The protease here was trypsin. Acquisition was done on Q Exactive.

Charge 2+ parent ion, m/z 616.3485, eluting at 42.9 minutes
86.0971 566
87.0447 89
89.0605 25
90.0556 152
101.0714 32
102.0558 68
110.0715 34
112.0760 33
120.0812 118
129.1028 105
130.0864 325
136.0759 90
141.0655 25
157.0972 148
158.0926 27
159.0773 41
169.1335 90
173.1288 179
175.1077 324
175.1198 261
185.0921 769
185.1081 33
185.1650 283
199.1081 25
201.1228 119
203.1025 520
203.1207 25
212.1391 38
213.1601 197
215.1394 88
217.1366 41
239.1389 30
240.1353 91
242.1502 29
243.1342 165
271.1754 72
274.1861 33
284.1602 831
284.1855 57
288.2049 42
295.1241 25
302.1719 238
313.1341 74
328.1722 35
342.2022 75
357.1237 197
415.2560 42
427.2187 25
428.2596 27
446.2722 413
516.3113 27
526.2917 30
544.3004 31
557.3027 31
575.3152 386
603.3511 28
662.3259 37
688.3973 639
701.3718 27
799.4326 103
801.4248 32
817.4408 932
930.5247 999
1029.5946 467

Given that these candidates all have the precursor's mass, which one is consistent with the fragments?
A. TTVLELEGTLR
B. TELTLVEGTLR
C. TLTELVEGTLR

Choose A, TTVLELEGTLR.

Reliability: confident, 99%
Fragment annotation:
86.0971  L/I immonium
102.0558  E immonium
141.0655  GT-H2O internal
158.0926  y1-NH3
159.0773  GT internal
173.1288  TV-CO internal
175.1077  a2
175.1198  y1
185.0921  b2-H2O
185.1650  VL-CO internal
201.1228  TV internal
203.1025  b2
213.1601  VL internal
215.1394  TL internal
243.1342  LE internal
271.1754  y2-NH3
284.1602  b3-H2O
288.2049  y2
302.1719  b3
342.2022  VLE internal
415.2560  b4
428.2596  y4-H2O
446.2722  y4
526.2917  b5-H2O
544.3004  b5
557.3027  y5-H2O
575.3152  y5
688.3973  y6
799.4326  y7-H2O
817.4408  y7
930.5247  y8
1029.5946  y9